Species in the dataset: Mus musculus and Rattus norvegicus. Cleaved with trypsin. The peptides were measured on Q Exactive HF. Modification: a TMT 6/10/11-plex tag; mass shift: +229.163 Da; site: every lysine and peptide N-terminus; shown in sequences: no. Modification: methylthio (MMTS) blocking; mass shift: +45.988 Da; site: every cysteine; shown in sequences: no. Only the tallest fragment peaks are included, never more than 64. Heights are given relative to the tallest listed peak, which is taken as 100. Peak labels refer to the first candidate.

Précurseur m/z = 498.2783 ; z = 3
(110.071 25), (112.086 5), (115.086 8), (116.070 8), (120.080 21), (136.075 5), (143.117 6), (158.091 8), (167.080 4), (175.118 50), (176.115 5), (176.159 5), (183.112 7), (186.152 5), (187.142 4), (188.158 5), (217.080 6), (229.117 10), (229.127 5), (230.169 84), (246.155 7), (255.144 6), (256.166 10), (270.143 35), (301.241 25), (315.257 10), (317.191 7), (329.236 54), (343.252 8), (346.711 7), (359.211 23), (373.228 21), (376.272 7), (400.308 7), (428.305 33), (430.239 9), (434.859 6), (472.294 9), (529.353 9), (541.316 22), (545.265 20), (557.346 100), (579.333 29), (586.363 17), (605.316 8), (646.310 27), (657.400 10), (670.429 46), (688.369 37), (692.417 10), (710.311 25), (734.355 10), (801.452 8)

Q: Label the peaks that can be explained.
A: 175.118 (y1) | 246.155 (y2) | 710.311 (y6) | 329.236 (b1) | 428.305 (b2) | 557.346 (b3) | 670.429 (b4) | 158.091 (y1-NH3) | 229.127 (y2-NH3) | 430.239 (y4-CH4SO) | 545.265 (y5-CH4SO) | 646.310 (y6-CH4SO) | 301.241 (a1) | 400.308 (a2) | 529.353 (a3) | 112.086 (immonium R-NH3) | 230.169 (intact tag)

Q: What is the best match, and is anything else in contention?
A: VVEILTDM(+15.99)TAR, probability 99%
Probably mixed in: LM(+15.99)DEVAGIVAAR [z=3] - 317.191 (y3) | 586.363 (y6) | 605.316 (b3) | 657.400 (y7) | 734.355 (b4)